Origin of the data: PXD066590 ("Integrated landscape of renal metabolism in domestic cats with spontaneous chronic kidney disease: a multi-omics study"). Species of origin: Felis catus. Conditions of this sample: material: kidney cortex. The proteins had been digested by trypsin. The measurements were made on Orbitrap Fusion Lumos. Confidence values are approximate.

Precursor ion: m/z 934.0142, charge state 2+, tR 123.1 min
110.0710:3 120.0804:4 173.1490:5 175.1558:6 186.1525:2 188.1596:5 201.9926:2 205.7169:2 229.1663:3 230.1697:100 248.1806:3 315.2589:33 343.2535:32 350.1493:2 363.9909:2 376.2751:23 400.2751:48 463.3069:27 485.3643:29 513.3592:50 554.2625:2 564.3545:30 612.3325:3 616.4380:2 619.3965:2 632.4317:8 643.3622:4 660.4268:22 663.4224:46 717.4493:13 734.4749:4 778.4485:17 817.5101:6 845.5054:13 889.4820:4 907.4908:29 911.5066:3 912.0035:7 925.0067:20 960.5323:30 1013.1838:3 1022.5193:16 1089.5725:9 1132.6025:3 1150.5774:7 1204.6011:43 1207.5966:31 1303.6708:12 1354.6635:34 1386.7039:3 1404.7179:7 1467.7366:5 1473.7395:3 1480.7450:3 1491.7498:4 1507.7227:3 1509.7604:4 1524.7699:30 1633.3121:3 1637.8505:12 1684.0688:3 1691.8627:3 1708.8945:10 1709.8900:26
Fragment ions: 376.2751 y1 | 463.3069 y2 | 564.3545 y3 | 663.4224 y4 | 778.4485 y5 | 907.4908 y6 | 1022.5193 y7 | 1150.5774 y8 | 1207.5966 y9 | 1354.6635 y10 | 1467.7366 y11 | 1524.7699 y12 | 343.2535 b1 | 400.2751 b2 | 513.3592 b3 | 660.4268 b4 | 717.4493 b5 | 845.5054 b6 | 960.5323 b7 | 1089.5725 b8 | 1204.6011 b9 | 1303.6708 b10 | 1404.7179 b11 | 1491.7498 b12 | 889.4820 y6-H2O | 1386.7039 b11-H2O | 1473.7395 b12-H2O | 315.2589 a1 | 485.3643 a3 | 632.4317 a4 | 817.5101 a6 | 925.0067 precursor-H2O++ | 120.0804 imm(F) | 230.1697 whole tag
Match: (+229.16)-IGIFGQDEDVTSK(+229.16)
Reliability: 0.99
Next best: none in contention
Modified residues: a TMT 6/10/11-plex tag on the N-terminus and a TMT 6/10/11-plex tag on K13
Formula: C77[13C]8H137N17[15N]2O27
Precursor error: -0.1 ppm
Intensity explained: 85%
Cleavages seen: 12 of 12
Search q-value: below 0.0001
From protein: Sarcoplasmic/endoplasmic reticulum calcium ATPase 2 (ATP2A2, Q00779)